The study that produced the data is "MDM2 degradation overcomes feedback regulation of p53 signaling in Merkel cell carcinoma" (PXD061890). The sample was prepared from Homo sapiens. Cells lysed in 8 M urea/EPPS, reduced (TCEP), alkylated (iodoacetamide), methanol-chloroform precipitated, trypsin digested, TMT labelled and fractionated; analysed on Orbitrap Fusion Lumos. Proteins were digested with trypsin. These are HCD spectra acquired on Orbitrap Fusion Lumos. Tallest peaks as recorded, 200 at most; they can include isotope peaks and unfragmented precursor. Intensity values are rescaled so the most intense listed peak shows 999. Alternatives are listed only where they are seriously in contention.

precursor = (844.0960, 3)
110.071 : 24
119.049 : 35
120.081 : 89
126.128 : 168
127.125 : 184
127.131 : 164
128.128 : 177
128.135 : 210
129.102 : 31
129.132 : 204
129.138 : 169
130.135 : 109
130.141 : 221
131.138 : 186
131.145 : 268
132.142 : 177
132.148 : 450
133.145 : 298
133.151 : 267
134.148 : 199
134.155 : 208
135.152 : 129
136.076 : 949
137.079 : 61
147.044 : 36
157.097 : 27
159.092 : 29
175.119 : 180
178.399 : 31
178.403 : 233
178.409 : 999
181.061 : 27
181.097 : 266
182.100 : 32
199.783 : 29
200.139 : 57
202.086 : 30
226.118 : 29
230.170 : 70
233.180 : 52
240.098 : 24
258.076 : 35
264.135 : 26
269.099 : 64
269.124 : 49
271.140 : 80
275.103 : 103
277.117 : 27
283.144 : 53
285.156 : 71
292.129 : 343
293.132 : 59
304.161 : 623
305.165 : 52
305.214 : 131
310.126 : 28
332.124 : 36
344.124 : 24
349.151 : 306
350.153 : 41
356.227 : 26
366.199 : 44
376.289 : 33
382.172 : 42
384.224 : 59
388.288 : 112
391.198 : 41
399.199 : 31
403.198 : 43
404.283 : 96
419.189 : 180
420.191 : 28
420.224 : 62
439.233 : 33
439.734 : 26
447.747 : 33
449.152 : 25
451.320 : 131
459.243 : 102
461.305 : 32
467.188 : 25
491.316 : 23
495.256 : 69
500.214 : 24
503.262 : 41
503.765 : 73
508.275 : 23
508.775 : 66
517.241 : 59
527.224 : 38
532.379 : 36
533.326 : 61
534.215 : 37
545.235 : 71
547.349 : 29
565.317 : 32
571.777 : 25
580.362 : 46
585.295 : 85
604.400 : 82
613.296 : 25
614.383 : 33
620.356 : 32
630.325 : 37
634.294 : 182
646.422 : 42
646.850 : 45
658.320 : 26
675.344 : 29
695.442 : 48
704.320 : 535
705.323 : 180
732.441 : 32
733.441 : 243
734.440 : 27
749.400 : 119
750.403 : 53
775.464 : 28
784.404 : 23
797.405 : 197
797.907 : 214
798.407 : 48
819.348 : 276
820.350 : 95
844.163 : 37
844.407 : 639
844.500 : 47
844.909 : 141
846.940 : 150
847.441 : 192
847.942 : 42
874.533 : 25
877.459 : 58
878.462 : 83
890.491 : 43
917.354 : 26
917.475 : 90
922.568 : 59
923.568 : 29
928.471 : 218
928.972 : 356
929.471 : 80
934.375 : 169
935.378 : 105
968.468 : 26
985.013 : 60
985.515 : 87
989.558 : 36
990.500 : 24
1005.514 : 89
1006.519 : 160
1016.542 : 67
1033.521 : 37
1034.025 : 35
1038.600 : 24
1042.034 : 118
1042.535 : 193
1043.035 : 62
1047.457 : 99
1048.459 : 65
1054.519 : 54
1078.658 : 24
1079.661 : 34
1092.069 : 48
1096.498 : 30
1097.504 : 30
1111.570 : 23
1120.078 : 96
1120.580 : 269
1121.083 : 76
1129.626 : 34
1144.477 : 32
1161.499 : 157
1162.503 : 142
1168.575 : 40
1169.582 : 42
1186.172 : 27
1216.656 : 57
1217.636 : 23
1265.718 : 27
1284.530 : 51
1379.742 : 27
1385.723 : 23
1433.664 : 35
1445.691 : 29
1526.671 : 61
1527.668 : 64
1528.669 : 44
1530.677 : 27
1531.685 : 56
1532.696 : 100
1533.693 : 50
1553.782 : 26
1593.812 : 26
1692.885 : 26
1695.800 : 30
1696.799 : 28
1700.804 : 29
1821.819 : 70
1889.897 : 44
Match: YQGVNLYVK[+304.2071]NLDDGIDDER
Conf.: very strong, 99%
Calculated mass: 2529.2672 Da
Precursor error: -0.4 ppm
Cleavages seen: 16 of 18
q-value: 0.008
Observed mass: 2529.266 Da
Ion assignments:
  126.128 reporter
  127.125 reporter
  127.131 reporter
  128.128 reporter
  128.135 reporter
  129.102 GV-CO internal
  129.132 reporter
  129.138 reporter
  130.135 reporter
  130.141 reporter
  131.138 reporter
  131.145 reporter
  132.142 reporter
  132.148 reporter
  133.145 reporter
  133.151 reporter
  134.148 reporter
  134.155 reporter
  135.152 reporter
  136.076 Y immonium
  137.079 Y immonium+i
  157.097 GV internal
  175.119 y1
  264.135 a2
  271.140 GVN internal
  275.103 b2-NH3
  285.156 QGV internal
  292.129 b2
  293.132 b2+i
  304.161 y2
  305.165 y2+i
  305.214 intact tag
  332.124 b3-NH3
  349.151 b3
  350.153 b3+i
  384.224 GVNL internal
  391.198 NLY internal
  399.199 QGVN internal
  419.189 y3
  420.191 y3+i
  532.379 VK[+304.2071] internal
  534.215 y4
  545.235 b5-NH3
  547.349 K[+304.2071]N internal
  646.422 VK[+304.2071]N internal
  658.320 b6-NH3
  675.344 b6
  695.442 YVK[+304.2071] internal
  704.320 y6
  705.323 y6+i
  775.464 K[+304.2071]NLD internal
  797.405 y11^2
  797.907 y11^2+i
  798.407 y11^2+2i
  819.348 y7
  820.350 y7+i
  846.940 y12^2
  847.441 y12^2+i
  847.942 y12^2+2i
  917.354 y8-NH3
  928.471 y13^2
  928.972 y13^2+i
  929.471 y13^2+2i
  934.375 y8
  935.378 y8+i
  985.013 y14^2
  985.515 y14^2+i
  1033.521 y15-NH3^2
  1034.025 y15-NH3^2+i
  1042.034 y15^2
  1042.535 y15^2+i
  1043.035 y15^2+2i
  1047.457 y9
  1048.459 y9+i
  1111.570 y17-NH3^2
  1120.078 y17^2
  1144.477 y10-NH3
  1161.499 y10
  1162.503 y10+i
  1169.582 b18-H2O^2
  1593.812 y11
  1692.885 y12